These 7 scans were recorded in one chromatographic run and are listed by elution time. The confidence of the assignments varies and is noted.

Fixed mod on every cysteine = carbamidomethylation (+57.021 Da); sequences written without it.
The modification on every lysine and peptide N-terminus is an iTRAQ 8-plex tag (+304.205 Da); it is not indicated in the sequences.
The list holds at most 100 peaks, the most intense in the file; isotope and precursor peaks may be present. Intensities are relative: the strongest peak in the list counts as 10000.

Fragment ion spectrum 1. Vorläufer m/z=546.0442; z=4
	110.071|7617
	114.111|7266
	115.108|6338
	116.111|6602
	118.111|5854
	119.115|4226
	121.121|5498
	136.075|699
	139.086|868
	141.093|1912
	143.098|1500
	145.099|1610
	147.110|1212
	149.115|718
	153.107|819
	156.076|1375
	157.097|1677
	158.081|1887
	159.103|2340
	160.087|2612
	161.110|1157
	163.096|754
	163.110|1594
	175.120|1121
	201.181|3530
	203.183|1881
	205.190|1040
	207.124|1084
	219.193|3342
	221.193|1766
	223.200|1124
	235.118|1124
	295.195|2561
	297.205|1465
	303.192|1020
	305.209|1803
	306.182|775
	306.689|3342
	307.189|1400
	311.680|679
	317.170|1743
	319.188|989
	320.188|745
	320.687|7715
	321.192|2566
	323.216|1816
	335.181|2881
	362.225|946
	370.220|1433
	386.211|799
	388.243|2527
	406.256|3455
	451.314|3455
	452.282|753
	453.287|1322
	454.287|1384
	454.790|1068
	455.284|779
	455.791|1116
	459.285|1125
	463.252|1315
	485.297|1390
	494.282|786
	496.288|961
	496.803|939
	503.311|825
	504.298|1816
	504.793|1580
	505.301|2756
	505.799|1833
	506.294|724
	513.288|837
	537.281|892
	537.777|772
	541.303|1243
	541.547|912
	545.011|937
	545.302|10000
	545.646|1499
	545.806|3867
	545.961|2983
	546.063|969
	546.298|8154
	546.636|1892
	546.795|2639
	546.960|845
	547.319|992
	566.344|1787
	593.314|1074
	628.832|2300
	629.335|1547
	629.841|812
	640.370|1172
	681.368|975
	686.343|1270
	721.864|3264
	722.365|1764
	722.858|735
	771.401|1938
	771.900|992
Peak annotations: 451.314 [y(1)], 566.344 [y(2)], 681.368 [y(3)], 593.314 [y(7)(2+)], 628.832 [y(8)(2+)], 686.343 [y(9)(2+)], 721.864 [y(10)(2+)], 771.401 [y(11)(2+)], 406.256 [b(1)], 503.311 [b(2)], 640.370 [b(3)], 320.687 [b(3)(2+)], 370.220 [b(4)(2+)], 463.252 [b(6)(2+)], 485.297 [b(2)-H2O], 311.680 [b(3)-H2O(2+)], 541.547 [precursor-H2O(4+)], 110.071 [imm. H], 305.209 [intact tag], 114.111 [tag reporter], 115.108 [tag reporter], 116.111 [tag reporter], 118.111 [tag reporter], 119.115 [tag reporter], 121.121 [tag reporter], 321.192 [b(3)(2+) isotope], 629.335 [y(8)(2+) isotope], 629.841 [y(8)(2+) 2nd isotope], 722.365 [y(10)(2+) isotope], 771.900 [y(11)(2+) isotope]
Proposed sequence: TPHVADAPNRHN[Deamidated]DK
Assignment confidence: 75%
Runners-up: TPHVADAPN[Deamidated]RHNDK, 20%
The site of the modification is ambiguous.

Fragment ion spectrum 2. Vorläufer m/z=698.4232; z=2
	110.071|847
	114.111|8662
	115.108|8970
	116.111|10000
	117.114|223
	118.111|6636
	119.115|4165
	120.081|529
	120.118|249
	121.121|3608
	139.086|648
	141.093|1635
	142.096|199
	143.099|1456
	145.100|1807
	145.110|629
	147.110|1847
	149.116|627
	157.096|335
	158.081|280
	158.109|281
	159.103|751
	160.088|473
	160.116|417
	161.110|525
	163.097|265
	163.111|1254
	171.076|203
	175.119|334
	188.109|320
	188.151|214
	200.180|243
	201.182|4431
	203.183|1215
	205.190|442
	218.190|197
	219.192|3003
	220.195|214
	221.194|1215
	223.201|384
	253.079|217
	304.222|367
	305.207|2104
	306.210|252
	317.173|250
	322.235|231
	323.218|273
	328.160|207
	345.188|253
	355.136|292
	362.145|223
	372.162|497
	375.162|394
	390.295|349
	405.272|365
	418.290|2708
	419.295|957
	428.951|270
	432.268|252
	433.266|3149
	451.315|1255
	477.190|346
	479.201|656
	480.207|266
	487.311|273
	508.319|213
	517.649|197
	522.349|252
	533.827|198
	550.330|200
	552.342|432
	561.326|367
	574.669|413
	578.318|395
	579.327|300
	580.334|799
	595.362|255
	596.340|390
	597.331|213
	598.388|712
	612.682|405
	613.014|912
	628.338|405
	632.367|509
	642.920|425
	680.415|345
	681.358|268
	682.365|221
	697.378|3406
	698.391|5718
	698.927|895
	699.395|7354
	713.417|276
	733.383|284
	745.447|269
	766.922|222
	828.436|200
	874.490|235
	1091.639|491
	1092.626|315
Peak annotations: 451.315 [y(1)], 522.349 [y(2)], 433.266 [b(1)], 561.326 [b(2)], 632.367 [b(3)], 745.447 [b(4)], 874.490 [b(5)], 405.272 [a(1)], 114.111 [tag reporter], 115.108 [tag reporter], 116.111 [tag reporter], 117.114 [tag reporter], 118.111 [tag reporter], 119.115 [tag reporter], 120.118 [tag reporter], 121.121 [tag reporter]
Proposed sequence: QQAIEAK
Assignment confidence: 50%

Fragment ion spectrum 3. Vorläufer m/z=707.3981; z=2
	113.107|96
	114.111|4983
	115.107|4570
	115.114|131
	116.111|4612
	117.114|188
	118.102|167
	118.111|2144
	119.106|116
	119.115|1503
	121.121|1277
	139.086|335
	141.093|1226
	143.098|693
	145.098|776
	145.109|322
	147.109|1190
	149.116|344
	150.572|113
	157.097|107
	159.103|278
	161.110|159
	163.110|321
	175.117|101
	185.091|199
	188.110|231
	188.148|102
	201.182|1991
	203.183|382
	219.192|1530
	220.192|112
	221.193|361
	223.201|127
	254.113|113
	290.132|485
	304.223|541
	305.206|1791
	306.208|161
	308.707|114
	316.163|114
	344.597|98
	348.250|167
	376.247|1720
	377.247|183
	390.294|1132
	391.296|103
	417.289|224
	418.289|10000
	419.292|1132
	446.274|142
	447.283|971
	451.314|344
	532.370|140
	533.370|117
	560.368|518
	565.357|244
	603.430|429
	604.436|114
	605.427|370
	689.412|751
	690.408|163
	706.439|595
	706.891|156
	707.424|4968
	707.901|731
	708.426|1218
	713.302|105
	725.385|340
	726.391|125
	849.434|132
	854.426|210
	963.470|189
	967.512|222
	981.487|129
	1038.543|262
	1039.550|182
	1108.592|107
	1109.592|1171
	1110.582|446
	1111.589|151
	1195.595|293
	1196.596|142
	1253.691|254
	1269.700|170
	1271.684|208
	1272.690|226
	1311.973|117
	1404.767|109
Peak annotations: 451.314 [y(1)], 565.357 [y(3)], 725.385 [y(4)], 854.426 [y(5)], 967.512 [y(6)], 1038.543 [y(7)], 376.247 [b(1)], 447.283 [b(2)], 560.368 [b(3)], 689.412 [b(4)], 849.434 [b(5)], 963.470 [b(7)], 348.250 [a(1)], 532.370 [a(3)], 113.107 [tag reporter], 114.111 [tag reporter], 115.107 [tag reporter], 115.114 [tag reporter], 116.111 [tag reporter], 117.114 [tag reporter], 118.102 [tag reporter], 118.111 [tag reporter], 119.106 [tag reporter], 119.115 [tag reporter], 121.121 [tag reporter], 377.247 [b(1) isotope], 726.391 [y(4) isotope], 1039.550 [y(7) isotope]
Proposed sequence: AALECGGK
Assignment confidence: 99%
Precursor error: -6.4 ppm | Cleavage: one end was not made by the enzyme | Residues whose order the peaks leave open: none

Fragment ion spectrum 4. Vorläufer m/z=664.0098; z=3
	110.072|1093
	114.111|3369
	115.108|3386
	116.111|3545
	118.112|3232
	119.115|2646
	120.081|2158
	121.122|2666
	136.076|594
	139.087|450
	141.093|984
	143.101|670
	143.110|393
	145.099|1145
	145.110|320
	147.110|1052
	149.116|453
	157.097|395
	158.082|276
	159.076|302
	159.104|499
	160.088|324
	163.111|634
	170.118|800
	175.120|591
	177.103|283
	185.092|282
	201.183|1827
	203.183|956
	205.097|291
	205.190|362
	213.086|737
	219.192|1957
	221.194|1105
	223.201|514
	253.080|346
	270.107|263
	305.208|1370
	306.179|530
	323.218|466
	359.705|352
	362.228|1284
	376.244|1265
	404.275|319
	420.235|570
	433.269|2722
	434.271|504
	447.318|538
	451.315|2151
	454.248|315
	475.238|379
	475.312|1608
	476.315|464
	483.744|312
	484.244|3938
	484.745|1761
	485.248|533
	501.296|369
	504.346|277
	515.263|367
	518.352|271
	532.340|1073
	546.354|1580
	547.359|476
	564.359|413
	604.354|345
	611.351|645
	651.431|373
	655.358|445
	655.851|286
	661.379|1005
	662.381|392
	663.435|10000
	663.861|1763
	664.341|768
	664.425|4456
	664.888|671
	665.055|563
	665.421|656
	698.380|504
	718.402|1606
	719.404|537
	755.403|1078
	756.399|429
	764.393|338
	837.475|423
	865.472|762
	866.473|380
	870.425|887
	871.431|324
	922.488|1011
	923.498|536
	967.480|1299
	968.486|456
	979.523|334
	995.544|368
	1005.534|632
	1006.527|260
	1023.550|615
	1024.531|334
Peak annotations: 451.315 [y(1)], 611.351 [y(2)], 306.179 [y(2)(2+)], 698.380 [y(3)], 755.403 [y(4)], 870.425 [y(5)], 967.480 [y(6)], 484.244 [y(6)(2+)], 433.269 [b(1)], 532.340 [b(2)], 661.379 [b(3)], 718.402 [b(4)], 865.472 [b(5)], 922.488 [b(6)], 1023.550 [b(7)], 475.238 [y(6)-H2O(2+)], 1005.534 [b(7)-H2O], 504.346 [a(2)], 837.475 [a(5)], 995.544 [a(7)], 270.107 [int. PN[Deamidated]G], 114.111 [tag reporter], 115.108 [tag reporter], 116.111 [tag reporter], 118.112 [tag reporter], 119.115 [tag reporter], 121.122 [tag reporter], 434.271 [b(1) isotope], 484.745 [y(6)(2+) isotope], 485.248 [y(6)(2+) 2nd isotope], 662.381 [b(3) isotope], 719.404 [b(4) isotope], 866.473 [b(5) isotope], 871.431 [y(5) isotope], 923.498 [b(6) isotope], 968.486 [y(6) isotope]
Proposed sequence: QVEGFGTPN[Deamidated]GSCK
Assignment confidence: 99%
Precursor error: -0.6 ppm | Residues whose order the peaks leave open: none

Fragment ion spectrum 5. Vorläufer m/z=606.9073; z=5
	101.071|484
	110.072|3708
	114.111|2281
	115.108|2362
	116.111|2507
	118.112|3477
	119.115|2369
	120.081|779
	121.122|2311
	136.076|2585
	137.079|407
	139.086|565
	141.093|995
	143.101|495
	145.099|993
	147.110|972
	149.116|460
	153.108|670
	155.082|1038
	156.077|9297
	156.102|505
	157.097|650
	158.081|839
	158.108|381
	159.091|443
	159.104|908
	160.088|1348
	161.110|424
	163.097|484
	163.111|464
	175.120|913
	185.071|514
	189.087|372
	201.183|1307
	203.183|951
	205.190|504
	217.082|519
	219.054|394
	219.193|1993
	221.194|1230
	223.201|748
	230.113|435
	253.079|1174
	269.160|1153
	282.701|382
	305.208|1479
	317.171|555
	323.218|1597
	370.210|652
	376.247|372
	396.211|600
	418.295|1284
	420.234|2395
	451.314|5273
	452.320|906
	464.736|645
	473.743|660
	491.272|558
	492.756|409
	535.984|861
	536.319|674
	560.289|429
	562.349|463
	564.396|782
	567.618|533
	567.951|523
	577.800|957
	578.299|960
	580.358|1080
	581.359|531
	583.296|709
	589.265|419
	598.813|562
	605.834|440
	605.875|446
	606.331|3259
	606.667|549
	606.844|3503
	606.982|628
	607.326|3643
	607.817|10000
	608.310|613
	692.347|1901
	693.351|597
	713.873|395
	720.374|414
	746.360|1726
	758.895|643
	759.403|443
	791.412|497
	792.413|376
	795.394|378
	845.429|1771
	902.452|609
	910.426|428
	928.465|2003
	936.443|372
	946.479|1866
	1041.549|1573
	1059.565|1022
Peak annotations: 451.314 [y(1)], 564.396 [y(2)], 282.701 [y(2)(2+)], 420.234 [b(1)], 491.272 [b(2)], 578.299 [b(3)], 692.347 [b(4)], 791.412 [b(5)], 560.289 [b(3)-H2O], 902.452 [b(7)-NH3], 230.113 [int. GAT], 110.072 [imm. H], 136.076 [imm. Y], 305.208 [intact tag], 114.111 [tag reporter], 115.108 [tag reporter], 116.111 [tag reporter], 118.112 [tag reporter], 119.115 [tag reporter], 121.122 [tag reporter], 137.079 [imm. Y isotope], 452.320 [y(1) isotope], 693.351 [b(4) isotope], 792.413 [b(5) isotope]
Proposed sequence: DASNVGATDTGYVDVEHGSESALK
Assignment confidence: 99%
Precursor error: -1.3 ppm | Cleavage: one end was not made by the enzyme | Residues whose order the peaks leave open: G6-A22

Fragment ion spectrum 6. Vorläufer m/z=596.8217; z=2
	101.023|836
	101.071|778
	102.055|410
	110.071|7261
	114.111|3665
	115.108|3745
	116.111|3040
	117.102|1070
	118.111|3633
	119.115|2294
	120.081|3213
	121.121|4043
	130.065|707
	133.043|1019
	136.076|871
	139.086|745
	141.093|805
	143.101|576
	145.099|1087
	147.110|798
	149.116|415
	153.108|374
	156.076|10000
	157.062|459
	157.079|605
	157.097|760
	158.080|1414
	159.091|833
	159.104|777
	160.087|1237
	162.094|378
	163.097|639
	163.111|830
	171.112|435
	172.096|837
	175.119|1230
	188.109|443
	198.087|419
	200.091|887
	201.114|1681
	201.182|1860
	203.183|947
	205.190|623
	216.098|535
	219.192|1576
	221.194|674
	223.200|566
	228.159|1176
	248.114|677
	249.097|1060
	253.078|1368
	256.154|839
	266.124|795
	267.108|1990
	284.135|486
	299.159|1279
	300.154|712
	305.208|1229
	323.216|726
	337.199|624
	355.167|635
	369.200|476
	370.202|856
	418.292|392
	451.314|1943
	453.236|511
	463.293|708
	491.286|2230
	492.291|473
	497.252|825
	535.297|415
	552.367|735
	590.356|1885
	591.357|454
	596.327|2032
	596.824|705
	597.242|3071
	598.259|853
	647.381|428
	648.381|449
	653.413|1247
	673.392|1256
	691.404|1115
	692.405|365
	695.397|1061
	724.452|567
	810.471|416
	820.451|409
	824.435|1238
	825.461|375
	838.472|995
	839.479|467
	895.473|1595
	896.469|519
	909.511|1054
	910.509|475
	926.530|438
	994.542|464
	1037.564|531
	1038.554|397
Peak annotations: 156.076 [y(1)], 284.135 [y(2)], 355.167 [y(3)], 491.286 [b(1)], 590.356 [b(2)], 691.404 [b(3)], 838.472 [b(4)], 909.511 [b(5)], 1037.564 [b(6)], 266.124 [y(2)-H2O], 267.108 [y(2)-NH3], 673.392 [b(3)-H2O], 820.451 [b(4)-H2O], 463.293 [a(1)], 596.824 [precursor(2+)], 101.071 [imm. Q], 110.071 [imm. H], 159.091 [imm. W], 114.111 [tag reporter], 115.108 [tag reporter], 116.111 [tag reporter], 117.102 [tag reporter], 118.111 [tag reporter], 119.115 [tag reporter], 121.121 [tag reporter], 157.079 [y(1) isotope], 492.291 [b(1) isotope], 591.357 [b(2) isotope], 692.405 [b(3) isotope], 839.479 [b(4) isotope], 910.509 [b(5) isotope]
Proposed sequence: WVTFAQH
Assignment confidence: 99%
Precursor error: -4.6 ppm | Cleavage: one end was not made by the enzyme | Residues whose order the peaks leave open: none

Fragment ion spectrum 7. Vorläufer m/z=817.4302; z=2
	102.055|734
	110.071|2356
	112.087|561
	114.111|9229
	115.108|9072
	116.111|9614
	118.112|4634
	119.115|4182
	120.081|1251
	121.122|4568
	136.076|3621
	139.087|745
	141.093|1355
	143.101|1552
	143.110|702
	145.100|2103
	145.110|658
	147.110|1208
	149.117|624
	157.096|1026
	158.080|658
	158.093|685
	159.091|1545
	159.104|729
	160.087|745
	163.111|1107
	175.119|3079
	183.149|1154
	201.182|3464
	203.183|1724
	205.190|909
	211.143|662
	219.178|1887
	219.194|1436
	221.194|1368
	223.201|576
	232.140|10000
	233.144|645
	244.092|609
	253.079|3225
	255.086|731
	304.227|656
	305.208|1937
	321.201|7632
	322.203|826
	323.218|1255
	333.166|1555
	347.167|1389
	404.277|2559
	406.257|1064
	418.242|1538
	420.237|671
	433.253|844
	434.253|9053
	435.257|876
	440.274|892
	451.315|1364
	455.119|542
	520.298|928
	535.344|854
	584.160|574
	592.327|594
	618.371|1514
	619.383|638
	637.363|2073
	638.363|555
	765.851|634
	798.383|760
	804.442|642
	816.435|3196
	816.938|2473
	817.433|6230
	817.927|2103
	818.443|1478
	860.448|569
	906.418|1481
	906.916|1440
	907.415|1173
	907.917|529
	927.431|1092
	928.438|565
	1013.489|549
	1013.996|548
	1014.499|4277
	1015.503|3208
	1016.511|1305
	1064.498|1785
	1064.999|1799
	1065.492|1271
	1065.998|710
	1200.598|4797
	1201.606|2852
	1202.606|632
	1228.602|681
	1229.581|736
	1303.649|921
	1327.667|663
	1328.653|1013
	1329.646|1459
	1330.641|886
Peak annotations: 175.119 [y(1)], 232.140 [y(2)], 347.167 [y(3)], 860.448 [y(8)], 1200.598 [y(11)], 434.253 [b(1)], 158.093 [y(1)-NH3], 406.257 [a(1)], 817.433 [precursor(2+)], 102.055 [imm. E], 112.087 [imm. R-NH3], 159.091 [imm. W], 114.111 [tag reporter], 115.108 [tag reporter], 116.111 [tag reporter], 118.112 [tag reporter], 119.115 [tag reporter], 121.122 [tag reporter], 233.144 [y(2) isotope], 435.257 [b(1) isotope], 1201.606 [y(11) isotope], 1202.606 [y(11) 2nd isotope]
Proposed sequence: EPGWLEGTLN[Deamidated]GR
Assignment confidence: 99%
Precursor error: +2.7 ppm | Residues whose order the peaks leave open: P2-W4, L5-L9

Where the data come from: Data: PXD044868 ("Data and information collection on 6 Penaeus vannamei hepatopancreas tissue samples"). This sample is of Penaeus vannamei origin. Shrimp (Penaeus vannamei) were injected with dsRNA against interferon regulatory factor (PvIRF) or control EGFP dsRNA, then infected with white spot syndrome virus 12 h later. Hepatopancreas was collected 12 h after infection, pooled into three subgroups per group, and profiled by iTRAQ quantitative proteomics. Sample conditions: material: hepatopancreas; treatment: white spot syndrome virus infection; time: 12 h post infection. The protein sample was treated with trypsin for digestion. The data come from Q Exactive HF.